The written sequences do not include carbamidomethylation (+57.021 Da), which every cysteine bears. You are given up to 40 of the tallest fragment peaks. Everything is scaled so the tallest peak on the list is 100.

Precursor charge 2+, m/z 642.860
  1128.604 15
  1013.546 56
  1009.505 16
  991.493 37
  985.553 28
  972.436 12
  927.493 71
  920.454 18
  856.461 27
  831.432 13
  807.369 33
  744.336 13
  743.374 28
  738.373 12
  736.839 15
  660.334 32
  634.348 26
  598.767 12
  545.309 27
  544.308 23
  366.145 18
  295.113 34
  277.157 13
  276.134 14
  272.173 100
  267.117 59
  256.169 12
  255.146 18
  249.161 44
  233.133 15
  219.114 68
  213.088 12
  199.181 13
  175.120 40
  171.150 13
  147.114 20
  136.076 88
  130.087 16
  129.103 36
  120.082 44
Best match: RWVEILSEPR (90%)
PTMs: none | Elemental formula: C58H93N17O16 | Calculated mass: 1283.6986 Da | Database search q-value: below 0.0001 | Neutral mass: 1283.705 Da | Residues the ladder does not order: W2-E8
Explained peaks: y1 = 175.12, y2 = 272.17, y9 = 1128.60, b8 = 1013.55, y2-NH3 = 255.15, a8 = 985.55, precursor-NH3++ = 634.35

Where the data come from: The origin of the sample is Arabidopsis thaliana. Conditions of this sample: strain: Col-0; genotype: wild type; material: seedlings (cotyledons); treatment: lincomycin; time: 6 days after sowing; extract: soluble protein fraction. The protease used was trypsin. Mass spectrometer: Q Exactive.